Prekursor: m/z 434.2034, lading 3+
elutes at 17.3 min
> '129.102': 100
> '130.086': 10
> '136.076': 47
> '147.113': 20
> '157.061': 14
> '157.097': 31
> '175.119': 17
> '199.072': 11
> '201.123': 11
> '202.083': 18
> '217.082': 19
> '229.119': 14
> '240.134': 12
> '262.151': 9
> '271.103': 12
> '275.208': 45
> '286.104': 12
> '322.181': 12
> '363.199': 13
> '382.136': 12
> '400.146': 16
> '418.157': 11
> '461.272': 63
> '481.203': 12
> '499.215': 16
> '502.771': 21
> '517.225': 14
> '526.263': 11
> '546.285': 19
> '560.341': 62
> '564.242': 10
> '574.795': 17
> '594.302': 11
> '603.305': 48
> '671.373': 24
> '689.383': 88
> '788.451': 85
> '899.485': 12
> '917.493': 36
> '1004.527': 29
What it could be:
1) YERDPNYTSR, probability 0.90
Modified residues: none
Monoisotopic mass: 1299.5844 Da
Error: +3.1 ppm
Intensity explained: 10%
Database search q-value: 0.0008
Stretches of unproven order: Y1-D4, P5-N6
Matched peaks:
136.076 → imm. Y
175.119 → y1
262.151 → y2
363.199 → y3
526.263 → y4
564.242 → b4

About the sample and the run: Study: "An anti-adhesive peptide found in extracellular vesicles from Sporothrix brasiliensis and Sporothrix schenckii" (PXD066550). The sample material stems from Sporothrix sp. Digestion was done with trypsin. The instrument was Orbitrap Exploris 480, and the fragmentation method was HCD.